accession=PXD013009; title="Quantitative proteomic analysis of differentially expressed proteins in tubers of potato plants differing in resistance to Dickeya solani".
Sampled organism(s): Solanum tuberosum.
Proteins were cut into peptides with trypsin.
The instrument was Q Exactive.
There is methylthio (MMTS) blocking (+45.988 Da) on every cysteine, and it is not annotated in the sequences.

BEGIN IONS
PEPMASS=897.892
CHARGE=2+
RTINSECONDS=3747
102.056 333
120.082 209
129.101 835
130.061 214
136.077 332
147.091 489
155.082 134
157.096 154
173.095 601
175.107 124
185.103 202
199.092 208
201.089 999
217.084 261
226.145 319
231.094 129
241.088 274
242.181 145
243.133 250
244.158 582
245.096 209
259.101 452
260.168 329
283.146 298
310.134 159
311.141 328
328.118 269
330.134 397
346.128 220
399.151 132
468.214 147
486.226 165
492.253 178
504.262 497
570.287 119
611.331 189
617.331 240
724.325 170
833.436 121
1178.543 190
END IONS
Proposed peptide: AEEESASEESELKDEL, 90%
PTMs: none
Protein: Histidine kinase/HSP90-like ATPase domain-containing protein (KY290_022828, A0ABQ7V5I5)
Residues: 791-806
Measured neutral mass: 1793.769 Da
Order not shown by the fragments: A1-E2, E4-A6, S7-E9, S10-L16
Assigned peaks:
* 102.056 = imm. E
* 173.095 = a2
* 201.089 = b2
* 243.133 = y2-H2O
* 328.118 = int. EES-H2O
* 330.134 = b3
* 346.128 = int. EES
* 724.325 = y13-H2O 2+
* 833.436 = y7
* 1178.543 = y10